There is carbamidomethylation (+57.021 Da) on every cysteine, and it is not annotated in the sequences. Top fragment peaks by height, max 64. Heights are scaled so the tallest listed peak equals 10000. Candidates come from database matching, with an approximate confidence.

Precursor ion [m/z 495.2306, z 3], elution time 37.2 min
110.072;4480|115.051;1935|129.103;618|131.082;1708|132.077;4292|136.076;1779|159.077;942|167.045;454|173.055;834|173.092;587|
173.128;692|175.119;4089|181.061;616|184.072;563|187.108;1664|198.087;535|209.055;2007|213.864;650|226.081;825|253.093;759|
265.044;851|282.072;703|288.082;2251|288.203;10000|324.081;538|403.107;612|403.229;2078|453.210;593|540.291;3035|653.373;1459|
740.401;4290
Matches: {"NQDGDDVSLHDLR": 0.99}
Modifications: none; Share of listed intensity explained: 66%; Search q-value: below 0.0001; Observed mass: 1482.670 Da; Residues whose order the peaks leave open: N1-V7
Assignments: 110.072 [imm. H], 173.055 [DG internal], 175.119 [y1], 187.108 [VS internal], 226.081 [b2-NH3], 253.093 [HD internal], 288.082 [DGD internal], 288.203 [y2], 403.107 [DGDD internal], 403.229 [y3], 453.210 [SLHD internal], 540.291 [y4], 653.373 [y5], 740.401 [y6]

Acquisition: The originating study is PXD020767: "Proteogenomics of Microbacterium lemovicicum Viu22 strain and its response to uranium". Biological source: Microbacterium sp. LEw-1055. Experimental condition: strain: Viu22. The protease used was trypsin. Note that the instrument was Q Exactive HF.